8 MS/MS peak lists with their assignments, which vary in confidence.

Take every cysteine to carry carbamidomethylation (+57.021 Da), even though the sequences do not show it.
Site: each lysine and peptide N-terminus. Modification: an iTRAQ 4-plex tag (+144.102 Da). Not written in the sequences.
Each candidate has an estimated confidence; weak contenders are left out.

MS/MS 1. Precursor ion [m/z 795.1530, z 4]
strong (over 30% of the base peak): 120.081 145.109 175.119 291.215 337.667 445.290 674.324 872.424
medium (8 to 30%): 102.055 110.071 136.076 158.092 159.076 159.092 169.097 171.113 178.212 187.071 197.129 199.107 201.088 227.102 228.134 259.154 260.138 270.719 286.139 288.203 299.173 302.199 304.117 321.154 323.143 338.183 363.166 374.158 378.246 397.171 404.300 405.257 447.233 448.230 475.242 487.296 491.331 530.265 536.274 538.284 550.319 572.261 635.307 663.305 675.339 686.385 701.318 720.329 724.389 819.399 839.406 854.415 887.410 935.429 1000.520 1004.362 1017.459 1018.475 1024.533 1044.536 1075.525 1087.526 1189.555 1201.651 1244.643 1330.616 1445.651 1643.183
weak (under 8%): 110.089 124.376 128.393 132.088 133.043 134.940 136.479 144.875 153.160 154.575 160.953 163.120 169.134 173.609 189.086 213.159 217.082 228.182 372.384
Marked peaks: y(1) at 175.119, y(3) at 448.230, y(5) at 674.324, y(5)^2+ at 337.667, y(7) at 872.424, b(3) at 447.233, b(5) at 663.305, b(6) at 720.329, b(7) at 819.399, y(1)-NH3 at 158.092, y(7)-H2O at 854.415, b(4)-H2O at 530.265, b(9)-H2O at 1017.459, b(18)-H2O^2+ at 1044.536, DKV internal at 487.296, imm. E at 102.055, imm. W at 159.092, tag ion at 145.109
Match: TSNTN(deam)GVDTILDKVDGVSAEPTPESWR
Conf.: 90%
Modified residues: deamidation on N5
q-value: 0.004
Neutral mass: 3176.583 Da
Order not fixed by the main ion series: T1-N3, T4-N5, D8-E20, P21-T22, P23-E24, S25-W26

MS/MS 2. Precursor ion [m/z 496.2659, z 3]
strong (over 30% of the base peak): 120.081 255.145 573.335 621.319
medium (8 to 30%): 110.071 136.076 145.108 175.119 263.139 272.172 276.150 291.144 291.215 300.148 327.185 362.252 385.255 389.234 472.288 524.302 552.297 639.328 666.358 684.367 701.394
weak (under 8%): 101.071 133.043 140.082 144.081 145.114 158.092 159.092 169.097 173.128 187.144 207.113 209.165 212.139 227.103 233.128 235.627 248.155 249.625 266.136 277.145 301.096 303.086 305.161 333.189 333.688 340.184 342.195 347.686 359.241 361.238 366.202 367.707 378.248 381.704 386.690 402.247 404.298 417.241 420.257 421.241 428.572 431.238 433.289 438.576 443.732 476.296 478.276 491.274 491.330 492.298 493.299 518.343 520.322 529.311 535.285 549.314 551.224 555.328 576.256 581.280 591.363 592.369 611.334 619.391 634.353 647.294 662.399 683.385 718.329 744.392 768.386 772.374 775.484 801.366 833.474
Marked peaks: y(1) at 175.119, y(2) at 272.172, y(3) at 385.255, y(4) at 472.288, y(5) at 573.335, y(6) at 701.394, b(1) at 276.150, b(2) at 389.234, b(3) at 552.297, b(4) at 639.328, y(1)-NH3 at 158.092, y(2)-NH3 at 255.145, y(5)-H2O at 555.328, y(6)-H2O at 683.385, y(6)-NH3 at 684.367, y(6)-H2O^2+ at 342.195, b(4)-H2O at 621.319, b(5)-H2O at 768.386, a(1) at 248.155, a(2) at 361.238, a(3) at 524.302, a(4) at 611.334, imm. Q at 101.071, imm. F at 120.081, imm. Y at 136.076, tag ion at 145.108
Match: MLYSFQTSLPR
Conf.: 99%
Modified residues: only the fixed ones
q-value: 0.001
Neutral mass: 1485.776 Da
Order not fixed by the main ion series: none

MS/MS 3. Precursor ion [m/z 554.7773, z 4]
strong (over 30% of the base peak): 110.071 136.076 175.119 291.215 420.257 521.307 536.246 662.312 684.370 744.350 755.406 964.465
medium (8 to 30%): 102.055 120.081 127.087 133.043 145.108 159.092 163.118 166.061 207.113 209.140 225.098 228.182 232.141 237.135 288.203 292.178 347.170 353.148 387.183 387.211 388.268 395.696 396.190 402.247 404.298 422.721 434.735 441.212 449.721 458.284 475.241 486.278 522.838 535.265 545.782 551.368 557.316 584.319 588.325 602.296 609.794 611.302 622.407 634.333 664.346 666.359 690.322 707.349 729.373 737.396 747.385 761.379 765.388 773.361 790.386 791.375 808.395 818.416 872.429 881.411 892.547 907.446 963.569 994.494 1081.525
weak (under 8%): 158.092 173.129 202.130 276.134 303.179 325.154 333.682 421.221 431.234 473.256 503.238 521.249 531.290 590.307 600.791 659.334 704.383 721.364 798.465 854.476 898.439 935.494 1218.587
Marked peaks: y(1) at 175.119, y(4) at 584.319, y(5) at 744.350, y(6) at 881.411, y(6)^2+ at 441.212, y(7) at 994.494, y(8) at 1081.525, y(9) at 1218.587, y(9)^2+ at 609.794, y(10)^2+ at 659.334, b(1) at 232.141, b(5) at 662.312, b(6) at 761.379, b(7) at 898.439, b(7)^2+ at 449.721, b(10)^2+ at 611.302, y(1)-NH3 at 158.092, y(9)-H2O^2+ at 600.791, b(10)-H2O^2+ at 602.296, HSLH internal at 475.241, imm. E at 102.055, imm. H at 110.071, imm. F at 120.081, imm. C(cam) at 133.043, imm. Y at 136.076, tag ion at 145.108
Match: SVSEDVHVHSLHCYFVR via the M+1 peak
Conf.: 99%
Modified residues: only the fixed ones
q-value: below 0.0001
Neutral mass: 2215.080 Da (M+1 peak)
Order not fixed by the main ion series: V2-D5, Y14-V16

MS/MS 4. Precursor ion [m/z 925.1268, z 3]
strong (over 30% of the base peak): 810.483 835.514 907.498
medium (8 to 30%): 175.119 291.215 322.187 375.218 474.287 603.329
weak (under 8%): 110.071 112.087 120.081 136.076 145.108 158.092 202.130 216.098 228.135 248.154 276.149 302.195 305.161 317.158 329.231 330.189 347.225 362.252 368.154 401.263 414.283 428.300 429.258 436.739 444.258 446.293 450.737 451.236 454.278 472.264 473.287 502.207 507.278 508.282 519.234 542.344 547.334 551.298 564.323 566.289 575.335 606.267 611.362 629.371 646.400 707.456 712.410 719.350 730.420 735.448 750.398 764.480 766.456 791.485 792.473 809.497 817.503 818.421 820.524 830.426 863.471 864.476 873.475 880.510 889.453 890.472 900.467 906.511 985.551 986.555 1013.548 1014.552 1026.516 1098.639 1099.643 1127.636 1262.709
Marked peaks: y(1) at 175.119, y(4) at 519.234, y(5) at 606.267, y(6) at 719.350, y(7) at 818.421, y(8) at 889.453, y(9) at 1026.516, b(1) at 202.130, b(2) at 330.189, b(3) at 429.258, b(4) at 542.344, b(5) at 629.371, b(6) at 730.420, y(1)-NH3 at 158.092, y(4)-NH3 at 502.207, b(5)-H2O at 611.362, b(6)-H2O at 712.410, a(2) at 302.195, a(3) at 401.263, imm. H at 110.071, imm. R-NH3 at 112.087, tag ion at 145.108
Match: GQVLSTINTNQMNNSHAVISPCSR via the M+1 peak
Conf.: 85%
Not ruled out: something else 15%
Modified residues: only the fixed ones
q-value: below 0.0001
Neutral mass: 2772.359 Da (M+1 peak)
Order not fixed by the main ion series: I7-S15, P21-S23

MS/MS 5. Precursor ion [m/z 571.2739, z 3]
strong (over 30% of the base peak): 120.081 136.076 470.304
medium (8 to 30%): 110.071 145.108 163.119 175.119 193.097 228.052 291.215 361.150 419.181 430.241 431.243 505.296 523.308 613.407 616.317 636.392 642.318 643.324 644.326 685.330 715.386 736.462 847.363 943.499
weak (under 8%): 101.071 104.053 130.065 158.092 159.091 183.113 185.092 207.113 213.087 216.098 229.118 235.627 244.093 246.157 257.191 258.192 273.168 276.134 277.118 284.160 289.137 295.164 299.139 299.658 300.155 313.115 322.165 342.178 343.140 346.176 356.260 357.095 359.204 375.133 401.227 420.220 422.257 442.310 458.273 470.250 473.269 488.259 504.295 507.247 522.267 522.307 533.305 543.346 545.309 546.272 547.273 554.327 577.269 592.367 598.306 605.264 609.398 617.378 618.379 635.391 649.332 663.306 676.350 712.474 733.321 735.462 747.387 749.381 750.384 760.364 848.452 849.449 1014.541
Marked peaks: b(1) at 273.168, b(2) at 401.227, b(3) at 488.259, b(4) at 616.317, b(5) at 715.386, b(7) at 943.499, b(8) at 1014.541, b(3)-H2O at 470.250, b(4)-H2O at 598.306, imm. Q at 101.071, imm. M at 104.053, imm. F at 120.081, tag ion at 145.108
Match: QQSQVLDAMQDSFA
Conf.: 70%
Not ruled out: something else 30%
Neutral mass: 1710.800 Da

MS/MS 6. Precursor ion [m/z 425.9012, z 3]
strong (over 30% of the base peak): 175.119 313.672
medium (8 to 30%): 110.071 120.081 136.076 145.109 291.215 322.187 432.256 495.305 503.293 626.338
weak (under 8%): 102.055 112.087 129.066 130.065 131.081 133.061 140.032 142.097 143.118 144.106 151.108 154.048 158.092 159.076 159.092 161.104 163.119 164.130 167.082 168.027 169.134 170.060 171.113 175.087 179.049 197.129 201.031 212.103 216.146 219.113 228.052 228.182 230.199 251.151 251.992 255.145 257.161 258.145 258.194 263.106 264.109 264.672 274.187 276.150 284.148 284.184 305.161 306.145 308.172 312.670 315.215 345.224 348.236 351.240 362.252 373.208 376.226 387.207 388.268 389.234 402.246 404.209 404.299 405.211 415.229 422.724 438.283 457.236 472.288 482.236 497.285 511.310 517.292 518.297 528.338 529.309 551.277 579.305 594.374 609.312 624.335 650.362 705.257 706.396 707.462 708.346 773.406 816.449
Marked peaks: none made
Match: none found
Neutral mass: 1274.682 Da

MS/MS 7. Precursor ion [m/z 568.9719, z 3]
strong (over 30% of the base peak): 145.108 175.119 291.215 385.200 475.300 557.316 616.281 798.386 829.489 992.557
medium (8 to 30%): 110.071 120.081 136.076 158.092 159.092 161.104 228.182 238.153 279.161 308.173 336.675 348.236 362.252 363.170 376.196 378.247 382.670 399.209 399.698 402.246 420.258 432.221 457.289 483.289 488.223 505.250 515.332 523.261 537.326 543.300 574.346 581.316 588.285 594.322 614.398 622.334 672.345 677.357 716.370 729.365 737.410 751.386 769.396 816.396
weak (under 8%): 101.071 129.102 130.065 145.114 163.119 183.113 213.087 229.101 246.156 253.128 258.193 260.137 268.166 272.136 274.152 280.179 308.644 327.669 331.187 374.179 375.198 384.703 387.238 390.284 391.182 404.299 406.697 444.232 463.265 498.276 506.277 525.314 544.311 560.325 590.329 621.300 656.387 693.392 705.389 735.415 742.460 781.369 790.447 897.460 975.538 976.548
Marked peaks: y(1) at 291.215, y(2) at 378.247, y(3) at 475.300, y(3)^2+ at 238.153, y(4) at 590.329, y(5) at 677.357, y(6) at 790.447, y(8) at 976.548, b(1) at 260.137, b(3) at 374.179, b(4) at 488.223, b(5) at 616.281, b(6) at 729.365, b(7) at 816.396, y(3)-H2O at 457.289, b(7)-H2O at 798.386, b(8)-H2O at 897.460, a(5) at 588.285, imm. Q at 101.071, tag ion at 145.108
Match: N(deam)GGNQLSVLSDPSK
Conf.: 98%
Modified residues: deamidation on N1
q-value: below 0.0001
Neutral mass: 1703.894 Da
Order not fixed by the main ion series: none

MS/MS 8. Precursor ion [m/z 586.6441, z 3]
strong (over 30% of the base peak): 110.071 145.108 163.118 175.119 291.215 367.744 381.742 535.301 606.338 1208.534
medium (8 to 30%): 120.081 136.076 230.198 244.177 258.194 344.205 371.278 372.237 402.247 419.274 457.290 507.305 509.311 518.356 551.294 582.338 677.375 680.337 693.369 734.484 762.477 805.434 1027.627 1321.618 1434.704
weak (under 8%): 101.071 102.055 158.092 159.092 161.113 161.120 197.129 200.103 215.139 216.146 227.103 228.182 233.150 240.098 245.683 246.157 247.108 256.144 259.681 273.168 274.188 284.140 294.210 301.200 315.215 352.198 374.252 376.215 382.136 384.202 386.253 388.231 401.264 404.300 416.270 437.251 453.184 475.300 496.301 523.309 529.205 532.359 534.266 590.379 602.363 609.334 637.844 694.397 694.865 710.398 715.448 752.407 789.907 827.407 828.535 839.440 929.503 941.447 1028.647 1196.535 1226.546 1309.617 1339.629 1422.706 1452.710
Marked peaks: y(2) at 233.150, b(1) at 246.157, b(2) at 518.356, b(2)^2+ at 259.681, b(4) at 762.477, b(4)^2+ at 381.742, b(6)^2+ at 523.309, b(8)^2+ at 609.334, b(9)^2+ at 637.844, b(10)^2+ at 694.865, y(2)-H2O at 215.139, y(3)-H2O at 352.198, a(4) at 734.484, imm. H at 110.071, imm. F at 120.081, imm. W at 159.092, tag ion at 145.108
Match: TKPFPWGDGNHTL
Conf.: 75%
Not ruled out: something else 25%
Neutral mass: 1756.910 Da

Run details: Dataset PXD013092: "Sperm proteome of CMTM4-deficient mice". Sample: Mus musculus. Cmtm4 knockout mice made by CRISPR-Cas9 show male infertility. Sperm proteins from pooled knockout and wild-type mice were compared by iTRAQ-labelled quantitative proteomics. Recorded for this sample: material: sperm; itraq mix: Cmtm4 knockout and wild type. enzyme=trypsin. Recorded on Q Exactive.